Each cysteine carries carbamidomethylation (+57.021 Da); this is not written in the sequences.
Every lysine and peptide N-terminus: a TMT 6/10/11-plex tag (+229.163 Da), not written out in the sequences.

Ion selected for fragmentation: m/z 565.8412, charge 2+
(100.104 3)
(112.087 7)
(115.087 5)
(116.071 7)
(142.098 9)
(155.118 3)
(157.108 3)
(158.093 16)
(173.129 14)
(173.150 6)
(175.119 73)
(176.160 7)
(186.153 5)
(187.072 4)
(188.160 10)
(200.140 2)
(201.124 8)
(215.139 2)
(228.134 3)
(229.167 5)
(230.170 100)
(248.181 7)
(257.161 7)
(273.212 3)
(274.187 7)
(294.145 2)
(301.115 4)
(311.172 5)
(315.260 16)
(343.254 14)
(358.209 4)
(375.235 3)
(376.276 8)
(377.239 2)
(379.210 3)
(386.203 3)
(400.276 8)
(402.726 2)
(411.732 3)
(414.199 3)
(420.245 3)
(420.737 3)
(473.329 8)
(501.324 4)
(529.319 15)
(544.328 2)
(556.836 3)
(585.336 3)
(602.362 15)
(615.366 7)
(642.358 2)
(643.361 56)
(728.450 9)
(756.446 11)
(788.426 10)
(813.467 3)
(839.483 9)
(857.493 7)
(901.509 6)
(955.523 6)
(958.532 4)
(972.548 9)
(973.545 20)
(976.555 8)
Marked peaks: 175.119 y1 +R | 274.187 y2 +V | 375.235 y3 +T | 602.362 y5 +NI | 788.426 y7 +GE | 343.254 b1 +I | 400.276 b2 +G | 529.319 b3 +E | 643.361 b4 +N | 756.446 b5 +I | 857.493 b6 +T | 157.108 y1-H2O | 158.093 y1-NH3 | 257.161 y2-NH3 | 358.209 y3-NH3 | 585.336 y5-NH3 | 386.203 y7-NH3(2+) | 839.483 b6-H2O | 315.260 a1 | 501.324 a3 | 615.366 a4 | 728.450 a5 | 556.836 p-H2O(2+) | 173.129 int(TV-CO) | 187.072 int(GE) | 200.140 int(NI-CO) | 201.124 int(TV) | 215.139 int(IT) | 228.134 int(NI) | 301.115 int(GEN) | 414.199 int(GENI) | 112.087 immonium R-NH3 | 230.170 tag ion
Peptide: IGENITVR (almost certain)
Modifications: only the fixed ones; Monoisotopic mass: 1129.6658 Da; Cleavages seen: 7 of 7; Residues the ladder does not order: none

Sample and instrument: Protein digestion was performed with trypsin. MS instrument: Q Exactive HF | fragmentation: HCD.